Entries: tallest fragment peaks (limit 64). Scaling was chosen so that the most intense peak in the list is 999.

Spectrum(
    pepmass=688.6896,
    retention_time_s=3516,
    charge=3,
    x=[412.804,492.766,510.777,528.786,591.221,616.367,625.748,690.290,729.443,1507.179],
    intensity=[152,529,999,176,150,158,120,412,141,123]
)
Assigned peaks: 616.367 (y(6)+); 729.443 (y(7)+ +L); 591.221 (b(5)+); 690.290 (b(6)+ +V)
Top candidate: M(ox)QNSNVLISGMSGLGVEIAK (60%)
Observed mass: 2063.047 Da

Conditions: The origin of the sample is Xenopus laevis. Digested with trypsin. Spectra were acquired on Q Exactive Plus.